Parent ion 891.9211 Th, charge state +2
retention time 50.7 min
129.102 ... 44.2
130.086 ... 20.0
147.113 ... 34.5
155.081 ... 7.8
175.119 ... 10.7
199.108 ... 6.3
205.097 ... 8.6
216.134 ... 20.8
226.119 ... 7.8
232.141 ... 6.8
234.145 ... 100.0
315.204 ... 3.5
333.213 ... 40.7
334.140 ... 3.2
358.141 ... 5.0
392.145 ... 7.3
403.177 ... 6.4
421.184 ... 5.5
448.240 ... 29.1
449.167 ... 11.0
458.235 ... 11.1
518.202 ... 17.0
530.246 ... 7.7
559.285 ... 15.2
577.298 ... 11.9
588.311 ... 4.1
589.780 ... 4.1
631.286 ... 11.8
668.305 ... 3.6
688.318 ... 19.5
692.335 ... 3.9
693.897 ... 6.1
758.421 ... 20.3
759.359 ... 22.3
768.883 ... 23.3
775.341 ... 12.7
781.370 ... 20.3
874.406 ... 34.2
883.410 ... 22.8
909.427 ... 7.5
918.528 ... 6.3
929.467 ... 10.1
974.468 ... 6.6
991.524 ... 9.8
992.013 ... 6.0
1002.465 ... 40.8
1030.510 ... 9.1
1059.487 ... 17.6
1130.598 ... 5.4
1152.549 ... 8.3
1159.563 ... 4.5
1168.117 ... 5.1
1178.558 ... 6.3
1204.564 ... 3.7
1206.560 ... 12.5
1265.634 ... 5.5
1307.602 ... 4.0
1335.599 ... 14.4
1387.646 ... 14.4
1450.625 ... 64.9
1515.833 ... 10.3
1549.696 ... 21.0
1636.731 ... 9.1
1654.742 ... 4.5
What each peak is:
- 129.102: y1-H2O
- 130.086: y1-NH3
- 147.113: y1
- 205.097: internal GF
- 216.134: y2-H2O
- 234.145: y2
- 315.204: y3-H2O
- 333.213: y3
- 334.140: internal GFE
- 392.145: internal FED
- 403.177: b3
- 448.240: y4
- 449.167: internal GFED
- 518.202: b4
- 530.246: b10^2+
- 631.286: b5
- 668.305: b12^2+
- 768.883: y14^2+
- 775.341: b7
- 781.370: y7
- 874.406: b8
- 883.410: precursor-NH3^2+
- 909.427: y8
- 974.468: a9
- 1002.465: b9
- 1059.487: b10
- 1152.549: y11
- 1178.558: a11
- 1206.560: b11
- 1265.634: y12
- 1307.602: a12
- 1335.599: b12
- 1450.625: b13
- 1549.696: b14
- 1636.731: b15
Peptide call: MDRDLGSVQGFEDVSK 0.99
Modifications: none | Molecular formula: C74H119N21O28S | Theoretical neutral mass: 1781.8254 Da | Precursor error: +1.3 ppm | From protein: Zinc finger CCCH domain-containing protein 13 (Zc3h13, E9Q784) | Species: Mus musculus | Precursor neutral mass: 1781.828 Da | Residues the ladder does not order: M1-D2, G6-S7

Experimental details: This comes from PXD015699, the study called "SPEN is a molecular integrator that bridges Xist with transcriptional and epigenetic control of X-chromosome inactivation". Material from Mus musculus was analysed. Recorded for this sample: material: nuclear extract; extract: GFP-trap immunoprecipitate. Peptides were generated by digestion with trypsin. The measurements used Q Exactive HF-X as the mass spectrometer and HCD for fragmentation.